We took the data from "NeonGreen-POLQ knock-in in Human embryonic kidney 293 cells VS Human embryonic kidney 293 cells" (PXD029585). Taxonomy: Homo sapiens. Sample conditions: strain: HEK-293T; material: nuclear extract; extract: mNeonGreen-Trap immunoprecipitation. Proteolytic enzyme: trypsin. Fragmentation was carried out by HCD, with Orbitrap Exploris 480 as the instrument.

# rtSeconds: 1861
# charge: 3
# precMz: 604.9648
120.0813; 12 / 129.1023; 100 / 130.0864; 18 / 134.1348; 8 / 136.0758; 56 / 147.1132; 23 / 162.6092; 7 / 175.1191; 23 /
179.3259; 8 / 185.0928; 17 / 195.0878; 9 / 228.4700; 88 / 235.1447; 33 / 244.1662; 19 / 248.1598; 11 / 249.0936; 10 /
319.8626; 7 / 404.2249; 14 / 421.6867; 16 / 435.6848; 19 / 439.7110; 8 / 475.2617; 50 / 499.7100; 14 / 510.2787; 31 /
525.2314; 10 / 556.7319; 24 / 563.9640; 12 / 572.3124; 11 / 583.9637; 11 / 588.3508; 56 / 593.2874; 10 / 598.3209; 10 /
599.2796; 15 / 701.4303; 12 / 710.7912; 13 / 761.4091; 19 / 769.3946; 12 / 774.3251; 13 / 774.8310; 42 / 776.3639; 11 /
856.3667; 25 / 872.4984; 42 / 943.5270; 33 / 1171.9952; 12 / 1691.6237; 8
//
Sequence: M(ox)EGHYVHAGNIIATQR
Confidence: very strong
Chemical formula: C77H121N25O24S | Bond coverage: 8 of 15 | Order not shown by the fragments: M1-H7, T14-Q15
Peak assignments: Y immonium 136.0758 | y5 588.3508 | y4 475.2617 | y8 872.4984 | y9 943.5270 | b10++ 556.7319 | y1 175.1191 | b7++ 435.6848 | b9++ 499.7100 | y3 404.2249 | y6 701.4303 | a2 249.0936